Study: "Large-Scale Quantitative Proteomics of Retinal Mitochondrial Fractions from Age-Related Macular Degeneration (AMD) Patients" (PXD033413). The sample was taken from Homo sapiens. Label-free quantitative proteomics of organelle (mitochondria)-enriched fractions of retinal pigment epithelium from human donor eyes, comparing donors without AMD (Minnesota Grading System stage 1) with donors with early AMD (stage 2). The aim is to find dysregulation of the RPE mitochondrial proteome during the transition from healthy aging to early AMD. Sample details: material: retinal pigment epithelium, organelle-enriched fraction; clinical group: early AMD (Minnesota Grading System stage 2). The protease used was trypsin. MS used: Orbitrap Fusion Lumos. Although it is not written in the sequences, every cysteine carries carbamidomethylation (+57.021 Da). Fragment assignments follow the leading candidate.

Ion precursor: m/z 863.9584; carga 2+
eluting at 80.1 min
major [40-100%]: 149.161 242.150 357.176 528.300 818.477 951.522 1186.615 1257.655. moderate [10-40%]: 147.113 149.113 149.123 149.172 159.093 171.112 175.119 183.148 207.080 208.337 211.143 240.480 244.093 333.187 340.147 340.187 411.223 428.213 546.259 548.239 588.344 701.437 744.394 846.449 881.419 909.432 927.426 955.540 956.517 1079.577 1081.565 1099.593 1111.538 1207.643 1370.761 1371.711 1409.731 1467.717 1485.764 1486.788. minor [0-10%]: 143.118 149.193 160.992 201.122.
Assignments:
mz,ion
147.113,y1
242.150,b2
244.093,internal QD
340.147,b3-NH3
357.176,b3
428.213,internal QDIA
818.477,y7
909.432,b9
955.540,y8
1081.565,y10-H2O
1099.593,y10
1186.615,y11
1257.655,y12
1467.717,b14
1485.764,y14
ID: LQDIASGSHPFSQVLK
Conf.: 99%
Elemental formula: C77H123N21O24
Intensity explained: 42%
Cleavages seen: 9 of 15
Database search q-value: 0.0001
Source protein: NADH-ubiquinone oxidoreductase 75 kDa subunit, mitochondrial (NDUFS1, P28331)
Neutral mass: 1725.902 Da
Specificity: one end was not made by the enzyme